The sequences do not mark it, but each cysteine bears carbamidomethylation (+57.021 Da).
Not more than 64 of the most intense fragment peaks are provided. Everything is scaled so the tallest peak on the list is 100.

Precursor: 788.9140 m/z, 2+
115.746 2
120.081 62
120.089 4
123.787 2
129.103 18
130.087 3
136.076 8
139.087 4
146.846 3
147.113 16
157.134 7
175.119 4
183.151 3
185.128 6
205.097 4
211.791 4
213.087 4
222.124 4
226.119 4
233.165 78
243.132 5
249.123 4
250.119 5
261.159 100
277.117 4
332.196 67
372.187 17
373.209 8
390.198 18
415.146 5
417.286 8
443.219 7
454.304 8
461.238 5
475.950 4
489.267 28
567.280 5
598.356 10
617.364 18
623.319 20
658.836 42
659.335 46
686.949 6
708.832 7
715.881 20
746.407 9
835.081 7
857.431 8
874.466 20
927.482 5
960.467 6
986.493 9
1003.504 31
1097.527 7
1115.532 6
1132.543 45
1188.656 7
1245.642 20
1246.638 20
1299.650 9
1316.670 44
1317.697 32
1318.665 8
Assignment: FLALEEQEKVENK [secure, 99%]
PTMs: none
Calculated mass: 1575.8144 Da
Error: -0.6 ppm
Backbone bonds with an ion: 11 of 12
From protein: Centrosomal protein 43 (CEP43, O95684)
Organism: Homo sapiens
Precursor neutral mass: 1575.813 Da
Order not shown by the fragments: F1-L2
Fragment ions: imm(F) 120.08; y1-H2O 129.10; y1-NH3 130.09; y1 147.11; internal LA-CO 157.13; internal LA 185.13; a2 233.17; internal LE 243.13; b2 261.16; b3 332.20; y3-H2O 372.19; y3 390.20; y4 489.27; y5 617.36; y10++ 623.32; b11++ 658.84; b11++ iso1 659.34; y6 746.41; y7-NH3 857.43; y7 874.47; b8 960.47; y8-NH3 986.49; y8 1003.50; y9-NH3 1115.53; y9 1132.54; y10 1245.64; y10 iso1 1246.64; b11-NH3 1299.65; b11 1316.67

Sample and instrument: The sample under study is from Homo sapiens. Dissociation method: HCD.